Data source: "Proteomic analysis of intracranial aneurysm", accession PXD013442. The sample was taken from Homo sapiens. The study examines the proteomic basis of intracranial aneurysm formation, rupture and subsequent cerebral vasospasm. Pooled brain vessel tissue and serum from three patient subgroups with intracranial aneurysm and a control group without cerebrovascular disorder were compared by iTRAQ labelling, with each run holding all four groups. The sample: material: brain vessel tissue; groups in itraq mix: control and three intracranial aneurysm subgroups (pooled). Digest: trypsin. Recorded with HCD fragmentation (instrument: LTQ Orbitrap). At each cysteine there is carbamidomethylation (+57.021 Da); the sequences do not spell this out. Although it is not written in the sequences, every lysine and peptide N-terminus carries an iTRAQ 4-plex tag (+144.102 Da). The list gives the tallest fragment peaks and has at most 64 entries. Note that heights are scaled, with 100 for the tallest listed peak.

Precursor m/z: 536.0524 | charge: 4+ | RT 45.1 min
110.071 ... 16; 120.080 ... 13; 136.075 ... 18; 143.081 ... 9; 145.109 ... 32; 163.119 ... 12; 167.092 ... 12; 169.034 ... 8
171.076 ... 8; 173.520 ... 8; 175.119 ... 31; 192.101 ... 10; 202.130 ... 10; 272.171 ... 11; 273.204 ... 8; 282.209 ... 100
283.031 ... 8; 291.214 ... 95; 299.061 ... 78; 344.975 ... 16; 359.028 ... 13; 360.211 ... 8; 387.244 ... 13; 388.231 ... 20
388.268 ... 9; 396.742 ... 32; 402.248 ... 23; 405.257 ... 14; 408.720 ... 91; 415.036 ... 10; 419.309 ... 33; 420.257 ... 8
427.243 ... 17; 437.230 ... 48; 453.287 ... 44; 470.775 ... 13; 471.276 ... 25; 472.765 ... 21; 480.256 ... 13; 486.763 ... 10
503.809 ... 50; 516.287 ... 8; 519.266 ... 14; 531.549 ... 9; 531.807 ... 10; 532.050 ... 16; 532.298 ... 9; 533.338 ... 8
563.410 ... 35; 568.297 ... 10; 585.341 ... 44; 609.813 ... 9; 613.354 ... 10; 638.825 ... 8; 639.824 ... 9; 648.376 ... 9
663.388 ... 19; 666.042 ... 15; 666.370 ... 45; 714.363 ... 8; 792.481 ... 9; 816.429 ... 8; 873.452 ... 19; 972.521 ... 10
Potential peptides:
1. LRTEGDGVYTLNDKK, probability 99%
Mods: only the fixed ones
Calculated monoisotopic mass: 2140.1854 Da
Bond coverage: 8 of 14
Precursor neutral mass: 2140.180 Da
Explained peaks:
y1: 291.214
y2: 563.410
y2^2: 282.209
y4: 792.481
y4^2: 396.742
y5^2: 453.287
y6^2: 503.809
y7^2: 585.341
y9^2: 663.388
b6: 816.429
b6^2: 408.720
b7: 873.452
b7^2: 437.230
b8: 972.521
b8^2: 486.763
b9^2: 568.297
y1-H2O: 273.204
y4-NH3^2: 388.231
b10-H2O^2: 609.813
precursor-H2O^4: 531.549
immonium Y: 136.075
tag ion: 145.109